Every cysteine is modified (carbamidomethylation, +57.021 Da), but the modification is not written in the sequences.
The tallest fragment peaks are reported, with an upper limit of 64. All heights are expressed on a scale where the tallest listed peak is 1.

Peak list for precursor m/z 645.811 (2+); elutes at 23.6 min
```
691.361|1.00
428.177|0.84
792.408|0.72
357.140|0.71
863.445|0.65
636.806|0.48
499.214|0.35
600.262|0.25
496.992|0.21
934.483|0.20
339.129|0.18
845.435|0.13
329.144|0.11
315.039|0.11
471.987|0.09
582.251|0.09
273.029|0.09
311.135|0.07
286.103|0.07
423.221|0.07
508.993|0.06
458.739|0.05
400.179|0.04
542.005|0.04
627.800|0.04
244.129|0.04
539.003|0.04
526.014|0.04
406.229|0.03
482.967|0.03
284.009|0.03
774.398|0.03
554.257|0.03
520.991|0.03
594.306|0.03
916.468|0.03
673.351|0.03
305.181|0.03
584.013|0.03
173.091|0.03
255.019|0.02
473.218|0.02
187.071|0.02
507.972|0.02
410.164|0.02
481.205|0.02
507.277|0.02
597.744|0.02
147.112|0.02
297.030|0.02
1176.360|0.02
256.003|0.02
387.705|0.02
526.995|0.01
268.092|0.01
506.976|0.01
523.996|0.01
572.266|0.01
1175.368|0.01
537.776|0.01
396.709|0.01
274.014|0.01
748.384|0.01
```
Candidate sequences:
  [-17.0265]-QSSAAATPSTTGTK, 0.99
Modified residues: cyclisation to pyroglutamate on the N-terminus
Elemental formula: C52H87N15O23
Share of listed intensity explained: 84%
Protein: C-Jun-amino-terminal kinase-interacting protein 3 (MAPK8IP3, Q9UPT6)
Protein positions: 259-272
Species: Homo sapiens
Order taken from the database: Q1-S3, G12-T13
Peak assignments: y1 147.112; internal AT 173.091; internal AAT 244.129; b3-H2O 268.092; b3 286.103; y3 305.181; a4 329.144; b4-H2O 339.129; b4 357.140; y8-H2O²⁺ 387.705; y8²⁺ 396.709; a5 400.179; y4 406.229; b5-H2O 410.164; y9-H2O²⁺ 423.221; b5 428.177; y10-H2O²⁺ 458.739; b6-H2O 481.205; b6 499.214; y5 507.277; y12-H2O²⁺ 537.776; a7 572.266; b7-H2O 582.251; y6 594.306; b7 600.262; precursor-H2O²⁺ 636.806; y7-H2O 673.351; y7 691.361; y8-H2O 774.398; y8 792.408; y9-H2O 845.435; y9 863.445; y10-H2O 916.468; y10 934.483

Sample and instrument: The sample originates from Homo sapiens. Dissociation method: HCD.